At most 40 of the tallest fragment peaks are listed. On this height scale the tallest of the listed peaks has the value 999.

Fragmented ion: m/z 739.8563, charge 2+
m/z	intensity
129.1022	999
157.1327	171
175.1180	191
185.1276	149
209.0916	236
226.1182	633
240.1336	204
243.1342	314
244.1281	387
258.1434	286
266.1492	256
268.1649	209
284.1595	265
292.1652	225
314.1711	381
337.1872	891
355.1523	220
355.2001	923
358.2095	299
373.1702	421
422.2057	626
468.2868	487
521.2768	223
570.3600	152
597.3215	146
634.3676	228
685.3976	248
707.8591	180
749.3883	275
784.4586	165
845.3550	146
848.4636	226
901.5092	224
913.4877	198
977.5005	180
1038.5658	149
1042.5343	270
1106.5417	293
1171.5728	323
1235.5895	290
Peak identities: 422.2057 (y3 +M(ox)QK), 521.2768 (y4 +V), 634.3676 (y5 +L), 749.3883 (y6 +D), 848.4636 (y7 +V), 977.5005 (y8 +E), 1106.5417 (y9 +E), 1235.5895 (y10 +E), 244.1281 (b2 +DK), 373.1702 (b3 +E), 845.3550 (b7), 129.1022 (y1-H2O), 258.1434 (y2-NH3), 358.2095 (y3-CH4SO), 570.3600 (y5-CH4SO), 784.4586 (y7-CH4SO), 226.1182 (b2-H2O), 707.8591 (precursor-CH4SO++)
Best candidate: DKEEEVDLVM(ox)QK (0.99)
Modified residues: oxidation on M10
Molecular formula: C61H103N15O25S
Cleavages seen: 8 of 11
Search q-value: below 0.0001
Protein's organism: Mus musculus
Order taken from the database: D1-K2, M10-K12

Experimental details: Sample organism: Mus musculus. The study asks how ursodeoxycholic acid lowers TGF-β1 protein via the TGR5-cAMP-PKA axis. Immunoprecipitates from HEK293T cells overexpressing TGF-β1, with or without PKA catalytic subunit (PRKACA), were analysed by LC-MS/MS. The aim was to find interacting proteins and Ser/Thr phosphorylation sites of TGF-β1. Digest: trypsin. Spectra were recorded on Orbitrap Fusion Lumos using HCD fragmentation.